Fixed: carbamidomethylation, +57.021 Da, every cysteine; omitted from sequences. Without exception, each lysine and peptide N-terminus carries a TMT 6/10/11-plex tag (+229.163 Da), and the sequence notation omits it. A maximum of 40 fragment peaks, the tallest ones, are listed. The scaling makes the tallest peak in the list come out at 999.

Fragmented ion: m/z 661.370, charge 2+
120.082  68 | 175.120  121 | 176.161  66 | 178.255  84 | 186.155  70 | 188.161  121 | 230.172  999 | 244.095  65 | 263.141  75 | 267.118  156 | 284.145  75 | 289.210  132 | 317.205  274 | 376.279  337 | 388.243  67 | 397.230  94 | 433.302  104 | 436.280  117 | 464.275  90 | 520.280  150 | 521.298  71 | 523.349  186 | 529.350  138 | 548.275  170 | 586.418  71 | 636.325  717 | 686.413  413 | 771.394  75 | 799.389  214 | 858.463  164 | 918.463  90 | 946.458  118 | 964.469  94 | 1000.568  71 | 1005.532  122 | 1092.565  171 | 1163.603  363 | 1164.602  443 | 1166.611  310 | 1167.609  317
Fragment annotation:
m/z 376.28: y_1 +K
m/z 523.35: y_2 +F
m/z 686.41: y_3 +Y
m/z 858.46: y_5 +GD
m/z 1005.53: y_6 +F
m/z 317.21: b_1 +S
m/z 464.28: b_2 +F
m/z 521.30: b_3 +G
m/z 636.33: b_4 +D
m/z 799.39: b_5 +Y
m/z 946.46: b_6 +F
m/z 289.21: a_1
m/z 436.28: a_2
m/z 771.39: a_5
m/z 918.46: a_6
m/z 120.08: immonium F
m/z 230.17: tag ion
Putative peptide: SFGDYFK
Estimated confidence: 0.99
Next best: -
Modifications: only the fixed ones | Matched intensity: 55% | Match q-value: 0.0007 | Taxon: Desulfitobacterium hafniense | Termini: one end was not made by the enzyme | Residues whose order the peaks leave open: none

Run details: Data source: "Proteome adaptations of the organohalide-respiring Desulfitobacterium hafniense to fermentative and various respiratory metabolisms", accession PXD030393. The sample was obtained from Desulfitobacterium hafniense DCB-2. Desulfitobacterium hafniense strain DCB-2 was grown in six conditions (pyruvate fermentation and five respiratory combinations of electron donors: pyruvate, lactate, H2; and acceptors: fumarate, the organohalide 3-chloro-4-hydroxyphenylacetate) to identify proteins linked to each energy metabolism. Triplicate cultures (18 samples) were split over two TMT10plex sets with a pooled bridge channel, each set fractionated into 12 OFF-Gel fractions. The sample: strain: DCB-2; material: cells; extract: OFF-Gel peptide fraction; fraction: 06. Proteolysis was carried out with trypsin. Fragmentation: HCD; instrument: Orbitrap Fusion Lumos.